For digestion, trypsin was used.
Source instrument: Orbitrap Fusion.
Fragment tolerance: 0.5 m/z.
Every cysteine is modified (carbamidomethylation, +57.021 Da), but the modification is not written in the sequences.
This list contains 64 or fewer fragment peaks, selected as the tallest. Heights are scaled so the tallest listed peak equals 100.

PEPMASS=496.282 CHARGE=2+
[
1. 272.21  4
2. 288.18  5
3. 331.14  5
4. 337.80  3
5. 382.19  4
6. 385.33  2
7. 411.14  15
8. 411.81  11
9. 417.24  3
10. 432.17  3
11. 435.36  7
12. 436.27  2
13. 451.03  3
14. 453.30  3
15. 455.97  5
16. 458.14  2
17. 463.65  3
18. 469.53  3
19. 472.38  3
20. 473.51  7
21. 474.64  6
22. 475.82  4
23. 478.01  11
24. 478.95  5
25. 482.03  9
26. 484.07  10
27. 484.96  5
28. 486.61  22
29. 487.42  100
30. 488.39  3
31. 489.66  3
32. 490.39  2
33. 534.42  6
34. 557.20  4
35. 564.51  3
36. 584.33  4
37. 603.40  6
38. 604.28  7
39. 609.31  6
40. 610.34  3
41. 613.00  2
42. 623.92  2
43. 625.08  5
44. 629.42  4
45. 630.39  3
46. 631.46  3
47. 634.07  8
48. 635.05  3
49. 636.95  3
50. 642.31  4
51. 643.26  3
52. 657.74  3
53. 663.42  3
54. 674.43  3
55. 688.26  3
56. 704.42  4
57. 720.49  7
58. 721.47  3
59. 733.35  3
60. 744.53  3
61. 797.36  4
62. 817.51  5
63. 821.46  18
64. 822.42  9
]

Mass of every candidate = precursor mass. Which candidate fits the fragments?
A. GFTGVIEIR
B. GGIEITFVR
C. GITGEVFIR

C, GITGEVFIR. Count of matched b and y ions: 5 for A, 2 for B and 12 for C.

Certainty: 99%
Matched peaks: p-H2O^2 = 487.42, y7 = 821.46, y7^2 = 411.14, y7 isotope = 822.42, y6 = 720.49, y3 = 435.36, y4 = 534.42, y2 = 288.18, b8 = 817.51, b7 = 704.42, b3 = 272.21, y5 = 663.42, y6 isotope = 721.47, y3 isotope = 436.27